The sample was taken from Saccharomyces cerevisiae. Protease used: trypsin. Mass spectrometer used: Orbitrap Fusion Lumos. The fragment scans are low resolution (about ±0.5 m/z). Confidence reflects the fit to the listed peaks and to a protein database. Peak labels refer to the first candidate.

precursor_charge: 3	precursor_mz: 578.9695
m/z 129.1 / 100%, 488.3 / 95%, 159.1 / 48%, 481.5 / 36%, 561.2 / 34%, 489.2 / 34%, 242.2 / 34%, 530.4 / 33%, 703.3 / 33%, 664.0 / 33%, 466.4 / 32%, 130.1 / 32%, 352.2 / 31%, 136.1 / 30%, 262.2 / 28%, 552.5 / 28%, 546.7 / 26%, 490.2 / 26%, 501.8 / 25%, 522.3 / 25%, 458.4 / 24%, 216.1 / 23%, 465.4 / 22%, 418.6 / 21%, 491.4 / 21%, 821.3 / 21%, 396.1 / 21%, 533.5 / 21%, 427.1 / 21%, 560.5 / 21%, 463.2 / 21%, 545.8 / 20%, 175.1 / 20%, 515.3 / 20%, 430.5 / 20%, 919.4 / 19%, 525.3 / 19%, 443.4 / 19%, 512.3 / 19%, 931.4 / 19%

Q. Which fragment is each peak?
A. 175.1 (y1 +R); 262.2 (y2 +S); 488.3 (y4 +PE); 703.3 (y6 +SK); 352.2 (y6^2); 931.4 (y8 +DI); 466.4 (y8^2); 501.8 (y9^2 +A); 664.0 (y12^2 +PNI); 242.2 (b2 +KL); 919.4 (b8); 560.5 (b10^2 +IS); 522.3 (b5-H3PO4); 546.7 (p-H3PO4^3); 489.2 (y4 M+1)

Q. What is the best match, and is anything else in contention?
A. KLS[Phospho]PNIADISKPESR
Confidence: 99%
Close rivals: -

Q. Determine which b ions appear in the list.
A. b2, b8 and b10.

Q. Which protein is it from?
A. Inner centromere protein SLI15 (SLI15, P38283), residues 487 to 501.

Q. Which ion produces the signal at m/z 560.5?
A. The annotation at m/z 560.5 is b10^2, which stands for the first 10 residues (KLSPNIADIS), charge 2+.

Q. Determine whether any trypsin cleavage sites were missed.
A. Cleavage did not occur after K1; the total is 1.